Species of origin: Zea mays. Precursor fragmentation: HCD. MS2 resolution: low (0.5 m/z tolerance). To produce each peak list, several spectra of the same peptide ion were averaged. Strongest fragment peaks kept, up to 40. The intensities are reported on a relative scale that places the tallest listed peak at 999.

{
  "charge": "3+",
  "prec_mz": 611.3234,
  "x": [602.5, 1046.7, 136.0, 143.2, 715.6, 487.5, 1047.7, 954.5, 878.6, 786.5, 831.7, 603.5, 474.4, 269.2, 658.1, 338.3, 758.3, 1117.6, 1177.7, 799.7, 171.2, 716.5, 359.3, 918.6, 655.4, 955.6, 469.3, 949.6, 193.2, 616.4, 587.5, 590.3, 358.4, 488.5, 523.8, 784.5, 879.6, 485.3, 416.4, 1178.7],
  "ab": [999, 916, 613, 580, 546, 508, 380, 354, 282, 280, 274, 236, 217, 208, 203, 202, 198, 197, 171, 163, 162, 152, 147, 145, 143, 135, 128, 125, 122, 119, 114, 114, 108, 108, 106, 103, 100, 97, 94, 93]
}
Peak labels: 416.4 = y3+, 487.5 = y4+, 602.5 = y5+, 715.6 = y6+, 358.4 = y6++, 878.6 = y7+, 949.6 = y8+, 1046.7 = y9+, 523.8 = y9++, 1177.7 = y10+, 658.1 = y11++, 758.3 = y13++, 831.7 = y14++, 171.2 = b2+, 655.4 = b6+, 786.5 = b7+, 954.5 = b9+, 1117.6 = b10+, 143.2 = a2+, 136.0 = Imm-Y, 488.5 = y4+ isotope, 603.5 = y5+ isotope, 716.5 = y6+ isotope, 879.6 = y7+ isotope, 955.6 = b9+ isotope, 1047.7 = y9+ isotope, 1178.7 = y10+ isotope
Peptide candidates:
1) GLM[+15.9949]SIHMPAYLDALRK - 99%
Calculated monoisotopic mass: 1830.9484 Da; Backbone bonds with an ion: 11 of 15; Residues the ladder does not order: G1-L2, S4-I5, L14-K16